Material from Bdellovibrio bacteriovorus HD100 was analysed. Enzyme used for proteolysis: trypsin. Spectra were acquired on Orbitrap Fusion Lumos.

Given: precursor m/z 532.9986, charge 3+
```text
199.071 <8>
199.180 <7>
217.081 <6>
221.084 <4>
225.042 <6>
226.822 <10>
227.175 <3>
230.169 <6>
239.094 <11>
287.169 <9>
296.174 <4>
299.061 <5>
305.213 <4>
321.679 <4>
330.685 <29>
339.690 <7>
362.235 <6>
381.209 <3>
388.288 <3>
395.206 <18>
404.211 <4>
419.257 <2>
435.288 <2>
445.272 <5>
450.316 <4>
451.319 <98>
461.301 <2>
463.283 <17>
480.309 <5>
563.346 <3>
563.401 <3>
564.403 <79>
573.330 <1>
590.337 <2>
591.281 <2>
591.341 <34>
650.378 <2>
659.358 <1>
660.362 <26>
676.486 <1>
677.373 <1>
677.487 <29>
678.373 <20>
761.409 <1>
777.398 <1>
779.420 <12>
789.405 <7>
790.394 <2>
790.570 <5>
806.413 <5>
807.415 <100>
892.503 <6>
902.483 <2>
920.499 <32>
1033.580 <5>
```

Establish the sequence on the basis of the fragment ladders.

The 3+ precursor ion, m/z 532.9986, has neutral mass 1595.974 Da.

In the y series, reading runs from the C-terminus and begins at water plus a proton (19.018):
y1 451.319: +432.301 = K(+304.21)
y2 564.403: +113.084 = L/I
y3 677.487: +113.084 = L/I
y4 790.570: +113.083 = L/I
Step from the last y ion to MH+: 806.41 = residues left unassigned

b series, reading in from the N-terminus, initial value a proton (1.007):
b1 362.235: +361.228 = G with the terminal +304.21
b2 463.283: +101.048 = T
b3 591.341: +128.058 = Q
b4 678.373: +87.032 = S
b5 807.415: +129.042 = E
b6 920.499: +113.084 = L/I
b7 1033.580: +113.081 = L/I
From: last b ion; to: whole peptide (MH+ - H2O); difference: 545.39 = maybe K(+304.21) + L/I; order not shown

The matched sequence, [+304.2071]-GTQSELLIK[+304.2071], has a theoretical mass of 1595.974 Da. The masses do not tell L from I, so that choice is not read from the ladders.

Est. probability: 99%
Peaks accounted for: 451.319 [y(1)]; 564.403 [y(2)]; 677.487 [y(3)]; 790.570 [y(4)]; 362.235 [b(1)]; 463.283 [b(2)]; 591.341 [b(3)]; 678.373 [b(4)]; 807.415 [b(5)]; 920.499 [b(6)]; 1033.580 [b(7)]; 445.272 [b(2)-H2O]; 573.330 [b(3)-H2O]; 660.362 [b(4)-H2O]; 789.405 [b(5)-H2O]; 790.394 [b(5)-NH3]; 902.483 [b(6)-H2O]; 435.288 [a(2)]; 563.346 [a(3)]; 650.378 [a(4)]; 779.420 [a(5)]; 892.503 [a(6)]; 199.071 [SE-H2O internal]; 199.180 [LL-CO internal]; 217.081 [SE internal]; 227.175 [LL internal]; 305.213 [cleaved tag]